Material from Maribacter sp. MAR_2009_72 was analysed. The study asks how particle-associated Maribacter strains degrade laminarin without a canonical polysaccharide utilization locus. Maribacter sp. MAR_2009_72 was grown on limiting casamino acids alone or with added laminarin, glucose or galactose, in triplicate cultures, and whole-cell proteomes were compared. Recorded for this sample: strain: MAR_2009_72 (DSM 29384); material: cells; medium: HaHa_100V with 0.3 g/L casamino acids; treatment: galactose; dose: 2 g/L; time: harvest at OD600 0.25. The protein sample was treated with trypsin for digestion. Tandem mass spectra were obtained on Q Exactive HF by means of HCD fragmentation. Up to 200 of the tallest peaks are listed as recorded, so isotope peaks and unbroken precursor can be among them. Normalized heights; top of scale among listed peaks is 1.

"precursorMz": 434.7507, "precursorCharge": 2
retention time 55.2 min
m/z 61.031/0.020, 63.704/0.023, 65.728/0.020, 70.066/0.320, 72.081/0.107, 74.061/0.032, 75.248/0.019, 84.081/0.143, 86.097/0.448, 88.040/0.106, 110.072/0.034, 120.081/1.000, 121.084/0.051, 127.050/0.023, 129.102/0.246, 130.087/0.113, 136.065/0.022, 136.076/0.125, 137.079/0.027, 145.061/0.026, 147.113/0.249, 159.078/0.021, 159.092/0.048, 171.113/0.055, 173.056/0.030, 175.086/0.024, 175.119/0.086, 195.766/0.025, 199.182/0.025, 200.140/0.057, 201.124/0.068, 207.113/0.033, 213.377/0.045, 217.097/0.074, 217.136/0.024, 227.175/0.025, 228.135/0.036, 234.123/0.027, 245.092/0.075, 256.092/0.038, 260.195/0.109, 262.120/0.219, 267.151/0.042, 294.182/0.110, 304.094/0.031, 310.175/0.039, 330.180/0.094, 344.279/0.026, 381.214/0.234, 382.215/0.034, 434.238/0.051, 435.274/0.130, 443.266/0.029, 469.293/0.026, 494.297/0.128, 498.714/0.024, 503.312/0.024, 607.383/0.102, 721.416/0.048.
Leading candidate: FNIISFK [99%]
Mods: none
Chemical formula: C43H65N9O10
Cleavages seen: 5 of 6
Interpreted peaks: 84.081 (imm K-17), 86.097 (imm L/I), 120.081 (imm F), 121.084 (imm F M+1), 129.102 (y1-18), 130.087 (y1-17), 147.113 (y1), 199.182 (II-28 internal), 200.140 (NI-28 internal), 201.124 (IS internal), 227.175 (II internal), 228.135 (NI internal), 234.123 (a2), 245.092 (b2-17), 262.120 (b2), 294.182 (y2), 381.214 (y3), 382.215 (y3 M+1), 494.297 (y4), 607.383 (y5)